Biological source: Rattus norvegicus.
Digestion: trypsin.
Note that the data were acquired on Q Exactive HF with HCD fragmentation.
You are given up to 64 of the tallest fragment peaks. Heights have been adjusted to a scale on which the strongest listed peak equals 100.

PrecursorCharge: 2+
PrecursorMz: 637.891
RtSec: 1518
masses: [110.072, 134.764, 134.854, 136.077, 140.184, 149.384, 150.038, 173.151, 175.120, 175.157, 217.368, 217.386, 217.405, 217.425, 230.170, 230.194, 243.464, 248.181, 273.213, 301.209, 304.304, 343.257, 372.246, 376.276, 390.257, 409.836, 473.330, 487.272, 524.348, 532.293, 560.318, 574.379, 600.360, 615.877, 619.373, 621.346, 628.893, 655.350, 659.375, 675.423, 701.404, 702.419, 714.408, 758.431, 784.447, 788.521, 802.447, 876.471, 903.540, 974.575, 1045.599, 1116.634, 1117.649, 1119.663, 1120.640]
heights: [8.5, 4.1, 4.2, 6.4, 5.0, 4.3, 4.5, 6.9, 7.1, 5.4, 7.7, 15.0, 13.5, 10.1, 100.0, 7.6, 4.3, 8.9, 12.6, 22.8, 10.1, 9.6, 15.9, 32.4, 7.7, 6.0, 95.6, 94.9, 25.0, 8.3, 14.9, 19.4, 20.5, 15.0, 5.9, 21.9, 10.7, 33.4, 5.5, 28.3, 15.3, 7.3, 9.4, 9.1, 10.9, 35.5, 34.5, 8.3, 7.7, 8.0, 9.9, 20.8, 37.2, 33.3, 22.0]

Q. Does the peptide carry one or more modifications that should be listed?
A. Yes, the peptide bears a TMT 6/10/11-plex tag on the N-terminus and a TMT 6/10/11-plex tag on K8.

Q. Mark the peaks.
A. 376.28 y1 +K[TMT6plex] | 473.33 y2 +P | 574.38 y3 +T | 675.42 y4 +T | 788.52 y5 +I | 903.54 y6 +D | 974.58 y7 +A | 301.21 b1 +[TMT6plex]-A | 372.25 b2 +A | 487.27 b3 +D | 600.36 b4 +I | 701.40 b5 +T | 802.45 b6 +T | 784.45 b6-H2O | 273.21 a1 | 628.89 precursor-H2O^2 | 230.17 whole tag

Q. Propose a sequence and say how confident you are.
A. [TMT6plex]-AADITTPK[TMT6plex] (0.99)

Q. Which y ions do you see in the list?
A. y1, y2, y3, y4, y5, y6 and y7.

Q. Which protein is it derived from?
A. PC4 and SFRS1-interacting protein (Psip1, Q812D1), residues 136 to 143.

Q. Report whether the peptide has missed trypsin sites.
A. None were missed.